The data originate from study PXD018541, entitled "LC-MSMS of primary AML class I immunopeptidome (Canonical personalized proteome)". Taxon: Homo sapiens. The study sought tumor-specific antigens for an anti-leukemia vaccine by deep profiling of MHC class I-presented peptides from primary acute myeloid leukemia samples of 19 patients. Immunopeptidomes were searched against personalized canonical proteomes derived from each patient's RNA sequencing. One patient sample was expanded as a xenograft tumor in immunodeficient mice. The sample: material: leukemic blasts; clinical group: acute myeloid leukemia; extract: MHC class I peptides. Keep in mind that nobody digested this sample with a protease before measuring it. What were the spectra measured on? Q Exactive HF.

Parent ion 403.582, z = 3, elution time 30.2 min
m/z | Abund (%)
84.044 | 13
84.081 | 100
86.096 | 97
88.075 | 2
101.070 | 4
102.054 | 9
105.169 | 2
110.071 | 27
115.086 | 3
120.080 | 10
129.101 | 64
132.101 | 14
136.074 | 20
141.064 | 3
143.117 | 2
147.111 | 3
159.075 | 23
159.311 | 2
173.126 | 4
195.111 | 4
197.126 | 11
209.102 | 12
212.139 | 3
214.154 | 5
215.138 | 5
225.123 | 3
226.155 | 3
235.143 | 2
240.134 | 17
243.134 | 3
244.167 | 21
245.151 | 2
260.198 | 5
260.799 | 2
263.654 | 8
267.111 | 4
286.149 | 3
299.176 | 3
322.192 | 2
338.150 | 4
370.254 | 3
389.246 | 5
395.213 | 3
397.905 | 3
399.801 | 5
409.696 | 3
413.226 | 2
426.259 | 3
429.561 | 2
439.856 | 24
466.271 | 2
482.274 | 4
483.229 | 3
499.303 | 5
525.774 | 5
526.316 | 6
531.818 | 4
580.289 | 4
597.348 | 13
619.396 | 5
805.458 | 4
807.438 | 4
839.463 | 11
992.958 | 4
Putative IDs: {"KQLEIAHEKL": "very high"}
Mods: none; Chemical formula: C54H93N15O16; Calculated mass: 1207.6925 Da; Bond coverage: 7 of 9; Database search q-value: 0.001; Taxon: Homo sapiens; Neutral mass: 1207.724 Da; Order not fixed by the main ion series: K1-L3
Peak labels: {"E-H2O immonium": 84.044, "K-NH3 immonium": 84.081, "L/I immonium": 86.096, "Q immonium": 101.070, "E immonium": 102.054, "H immonium": 110.071, "b2-H2O++": 120.080, "y1": 132.101, "b2-NH3": 240.134, "y2": 260.198, "y4++": 263.654, "y5++": 299.176, "int(IAH)": 322.192, "int(AHE)": 338.150, "b3": 370.254, "y3": 389.246, "int(HEK)": 395.213, "p-NH3+++": 397.905, "b8-H2O++": 466.271, "b4-NH3": 482.274, "b4": 499.303, "y4": 526.316, "y9-H2O++": 531.818, "y5-NH3": 580.289, "y5": 597.348, "y7": 839.463}